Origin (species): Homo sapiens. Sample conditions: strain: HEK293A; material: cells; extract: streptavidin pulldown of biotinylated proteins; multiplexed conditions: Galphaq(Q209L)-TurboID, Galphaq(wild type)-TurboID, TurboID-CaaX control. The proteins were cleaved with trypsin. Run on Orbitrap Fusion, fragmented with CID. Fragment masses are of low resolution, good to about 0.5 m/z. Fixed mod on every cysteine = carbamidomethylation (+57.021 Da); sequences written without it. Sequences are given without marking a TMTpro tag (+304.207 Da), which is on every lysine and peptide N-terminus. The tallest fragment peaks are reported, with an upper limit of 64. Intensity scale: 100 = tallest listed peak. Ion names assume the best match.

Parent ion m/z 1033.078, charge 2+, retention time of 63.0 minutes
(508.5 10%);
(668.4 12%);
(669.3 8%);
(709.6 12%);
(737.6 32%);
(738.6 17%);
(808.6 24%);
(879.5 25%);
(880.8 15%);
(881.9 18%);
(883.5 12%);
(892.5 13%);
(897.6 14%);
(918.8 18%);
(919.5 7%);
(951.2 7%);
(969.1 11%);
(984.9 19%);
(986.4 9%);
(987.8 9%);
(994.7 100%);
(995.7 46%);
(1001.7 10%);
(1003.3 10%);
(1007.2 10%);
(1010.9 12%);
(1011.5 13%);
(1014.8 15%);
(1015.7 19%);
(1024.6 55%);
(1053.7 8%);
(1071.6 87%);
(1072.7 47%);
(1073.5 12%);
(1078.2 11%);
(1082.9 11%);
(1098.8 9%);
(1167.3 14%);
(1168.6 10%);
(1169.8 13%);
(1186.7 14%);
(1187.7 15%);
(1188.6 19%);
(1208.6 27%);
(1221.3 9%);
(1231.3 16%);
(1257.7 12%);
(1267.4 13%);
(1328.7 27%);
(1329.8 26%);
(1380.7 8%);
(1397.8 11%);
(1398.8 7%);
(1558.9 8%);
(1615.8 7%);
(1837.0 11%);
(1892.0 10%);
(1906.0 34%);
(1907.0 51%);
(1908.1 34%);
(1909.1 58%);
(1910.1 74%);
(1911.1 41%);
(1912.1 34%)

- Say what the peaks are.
  994.7 = b4+ | 1071.6 = y7+ | 1072.7 = y7+ isotope | 995.7 = b4+ isotope | 737.6 = b1+ | 1328.7 = y10+ | 1329.8 = y10+ isotope | 808.6 = b2+ | 738.6 = b1+ isotope | 1186.7 = y8+ | 1257.7 = y9+ | 668.4 = y3+ | 709.6 = a1+ | 883.5 = y5+ | 1397.8 = b8+ | 508.5 = y2+ | 1168.6 = y8-H2O+ | 1053.7 = y7-H2O+ or a5+ | 1380.7 = b8-NH3+ | 1398.8 = b8+ isotope

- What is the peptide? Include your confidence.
  KAADSTSQCGK
P(correct): 99%

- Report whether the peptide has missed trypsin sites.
  1, on the C-terminal side of K1.

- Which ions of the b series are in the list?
  b1, b2, b4 and b8.

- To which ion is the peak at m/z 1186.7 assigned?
  The signal at m/z 1186.7 corresponds to y8+, namely the last 8 residues (DSTSQCGK), charge 1+.

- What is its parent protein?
  Activating transcription factor 7-interacting protein 1 (ATF7IP, Q6VMQ6), residues 947 to 957.